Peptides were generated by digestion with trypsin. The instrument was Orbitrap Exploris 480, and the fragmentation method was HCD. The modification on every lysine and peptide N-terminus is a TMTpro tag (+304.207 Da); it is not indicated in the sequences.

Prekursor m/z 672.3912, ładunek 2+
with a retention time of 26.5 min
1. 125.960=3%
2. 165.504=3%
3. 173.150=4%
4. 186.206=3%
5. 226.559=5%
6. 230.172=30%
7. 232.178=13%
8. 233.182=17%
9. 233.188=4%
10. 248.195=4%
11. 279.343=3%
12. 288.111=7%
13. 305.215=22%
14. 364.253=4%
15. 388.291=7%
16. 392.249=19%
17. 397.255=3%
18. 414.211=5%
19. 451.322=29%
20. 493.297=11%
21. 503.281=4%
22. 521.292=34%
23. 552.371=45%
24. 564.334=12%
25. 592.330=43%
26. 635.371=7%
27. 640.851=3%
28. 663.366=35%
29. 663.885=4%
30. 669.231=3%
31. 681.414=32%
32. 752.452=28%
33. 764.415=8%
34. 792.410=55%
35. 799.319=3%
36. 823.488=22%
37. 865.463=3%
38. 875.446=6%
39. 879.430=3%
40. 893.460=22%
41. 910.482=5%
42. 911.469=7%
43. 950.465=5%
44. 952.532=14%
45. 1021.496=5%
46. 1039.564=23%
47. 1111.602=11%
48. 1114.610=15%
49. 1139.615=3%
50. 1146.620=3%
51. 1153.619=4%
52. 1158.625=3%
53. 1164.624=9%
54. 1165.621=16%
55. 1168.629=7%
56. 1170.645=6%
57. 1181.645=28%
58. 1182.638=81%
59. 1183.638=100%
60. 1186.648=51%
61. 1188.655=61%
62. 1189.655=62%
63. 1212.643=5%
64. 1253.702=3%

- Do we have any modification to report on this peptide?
  Negative.

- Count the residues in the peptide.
  7 amino acid residues.

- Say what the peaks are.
  - tag ion, 305.215
- a_1, 364.253
- b_1, 392.249
- y_1, 451.322
- a_2, 493.297
- b_2-H2O, 503.281
- b_2, 521.292
- y_2, 552.371
- a_3, 564.334
- b_3, 592.330
- a_4, 635.371
- b_4, 663.366
- y_3, 681.414
- y_4, 752.452
- a_5, 764.415
- b_5, 792.410
- y_5, 823.488
- a_6, 865.463
- b_6-H2O, 875.446
- b_6, 893.460
- y_6, 952.532

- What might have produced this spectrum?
  SEAAETK 99%

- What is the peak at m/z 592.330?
  m/z 592.330 is labelled b_3, which refers to the first 3 residues (SEA), charge 1+.

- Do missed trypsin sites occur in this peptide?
  No missed sites.

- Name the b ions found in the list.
  b1, b2, b3, b4, b5 and b6.

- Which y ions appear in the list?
  y1, y2, y3, y4, y5 and y6.